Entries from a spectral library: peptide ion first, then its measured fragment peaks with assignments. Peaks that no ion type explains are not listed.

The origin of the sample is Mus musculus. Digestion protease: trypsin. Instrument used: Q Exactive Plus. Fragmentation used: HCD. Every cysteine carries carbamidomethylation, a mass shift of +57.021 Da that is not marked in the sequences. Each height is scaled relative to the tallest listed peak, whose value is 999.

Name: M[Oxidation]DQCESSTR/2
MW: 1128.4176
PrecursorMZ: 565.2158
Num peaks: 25
84.045 71 immonium E-H2O
101.071 222 immonium Q
158.092 39 y1-NH3
175.119 224 y1
199.072 215 b2-CH4SO
235.074 30 a2
245.059 56 b2-H2O
263.070 263 b2
276.167 124 y2
327.130 159 b3-CH4SO
363.198 395 y3
373.118 51 b3-H2O
391.129 198 b3
425.181 120 y7-H2O++
450.232 724 y4
533.218 170 prec-CH4SO++
556.701 42 prec-NH3++
561.263 116 y5-H2O
579.274 599 y5
722.279 45 y6-NH3
739.305 999 y6
849.360 51 y7-H2O
850.343 342 y7-NH3
867.362 437 y7
982.393 254 y8
Est. probability: 99%

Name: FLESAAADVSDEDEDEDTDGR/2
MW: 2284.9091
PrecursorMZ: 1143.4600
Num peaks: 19
232.140 425 y2
233.163 111 a2
261.159 163 b2
347.167 71 y3
390.200 113 b3
448.216 162 y4
545.237 80 y5-H2O
563.249 67 y5
692.285 154 y6
807.311 127 y7
936.342 86 y8
1051.369 141 y9
1180.418 160 y10
1295.453 124 y11
1382.472 999 y12
1481.547 426 y13
1596.586 528 y14
1667.613 475 y15
1738.621 586 y16
Est. probability: 99%

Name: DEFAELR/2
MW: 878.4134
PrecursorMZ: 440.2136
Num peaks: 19
84.045 202 immonium E-H2O
86.097 999 immonium L/I
88.040 147 a1
102.055 181 immonium E
112.087 37 immonium R-NH3
120.081 661 immonium F
158.091 57 y1-NH3
175.118 378 y1
191.117 76 internal FA-CO
201.086 48 internal AE
217.081 704 a2
219.112 61 internal FA
245.076 360 b2
271.175 62 y2-NH3
288.202 368 y2
348.155 35 internal EFA
417.245 197 y3
488.281 534 y4
635.349 634 y5
Est. probability: 99%